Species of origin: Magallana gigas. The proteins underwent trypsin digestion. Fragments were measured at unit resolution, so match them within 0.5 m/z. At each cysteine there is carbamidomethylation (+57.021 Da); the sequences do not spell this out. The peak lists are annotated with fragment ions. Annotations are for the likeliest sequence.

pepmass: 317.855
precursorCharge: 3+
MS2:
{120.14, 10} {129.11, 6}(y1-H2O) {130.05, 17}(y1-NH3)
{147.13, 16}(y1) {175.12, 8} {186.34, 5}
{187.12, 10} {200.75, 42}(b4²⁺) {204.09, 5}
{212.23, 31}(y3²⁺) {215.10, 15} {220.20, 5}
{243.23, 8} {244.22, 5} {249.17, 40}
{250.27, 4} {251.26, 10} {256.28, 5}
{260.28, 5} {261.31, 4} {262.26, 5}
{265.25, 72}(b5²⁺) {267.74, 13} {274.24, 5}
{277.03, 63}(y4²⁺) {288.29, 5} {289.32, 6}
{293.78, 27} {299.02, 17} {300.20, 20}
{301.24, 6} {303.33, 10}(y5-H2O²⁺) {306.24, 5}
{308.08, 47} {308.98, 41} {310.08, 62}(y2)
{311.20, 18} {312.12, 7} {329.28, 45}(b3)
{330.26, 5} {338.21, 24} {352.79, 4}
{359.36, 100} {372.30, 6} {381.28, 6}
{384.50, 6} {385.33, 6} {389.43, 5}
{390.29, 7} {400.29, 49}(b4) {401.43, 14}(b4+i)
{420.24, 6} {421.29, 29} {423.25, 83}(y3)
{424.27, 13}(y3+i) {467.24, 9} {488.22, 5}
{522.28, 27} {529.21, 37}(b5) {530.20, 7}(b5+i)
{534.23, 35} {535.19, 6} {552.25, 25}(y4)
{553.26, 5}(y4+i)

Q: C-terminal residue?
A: Lysine (K)

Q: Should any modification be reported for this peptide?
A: No modifications to list.

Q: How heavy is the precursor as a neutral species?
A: 950.543 Da [(m/z − 1.00728) × 3].

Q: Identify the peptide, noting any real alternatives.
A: KSIAELYK
Est. probability: 99%
Lower-ranked matches: none close

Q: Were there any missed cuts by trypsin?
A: Cleavage was missed after K1, for a total of 1.

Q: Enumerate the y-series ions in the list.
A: y1, y2, y3 and y4.